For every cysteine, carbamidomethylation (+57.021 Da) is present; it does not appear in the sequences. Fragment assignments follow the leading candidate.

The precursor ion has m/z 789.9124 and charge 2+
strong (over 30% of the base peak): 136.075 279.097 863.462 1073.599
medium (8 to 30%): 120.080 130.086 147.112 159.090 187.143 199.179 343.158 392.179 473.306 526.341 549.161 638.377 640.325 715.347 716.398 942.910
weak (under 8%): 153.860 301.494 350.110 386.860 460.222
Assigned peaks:
| m/z | ion |
|---|---|
| 147.11 | y1 +K |
| 473.31 | y4 +NLV |
| 716.40 | y6 +QD |
| 863.46 | y7 +F |
| 1073.60 | y9 +PL |
| 279.10 | b2 +YD |
| 392.18 | b3 +L |
| 130.09 | y1-NH3 |
| 343.16 | internal DLN |
| 120.08 | immonium F |
| 136.08 | immonium Y |
Peptide call: YDLNPLFQDNLVK, probability 99%
Elemental formula: C73H111N17O22
Calculated mass: 1577.8090 Da
Error: +0.8 ppm
Share of listed intensity explained: 65%
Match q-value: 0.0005
Protein match: Outer membrane protein beta-barrel domain-containing protein (SAMN05444388_101116, A0A1M5FVW5)
Protein's organism: Flavobacterium johnsoniae
Residues whose order the peaks leave open: Y1-D2, P5-L6, Q8-D9, N10-V12

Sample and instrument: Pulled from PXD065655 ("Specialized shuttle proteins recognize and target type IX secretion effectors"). Source species: Flavobacterium johnsoniae. Experimental condition: strain: CJ1827 (streptomycin-resistant derivative of ATCC 17061); material: cell lysate; medium: Casitone Yeast Extract (CYE); extract: anti-GFP co-immunoprecipitation after DSSO cross-linking. For digestion, trypsin was used. Acquired on Q Exactive Plus. Note that fragments of known charge are reported as if singly charged.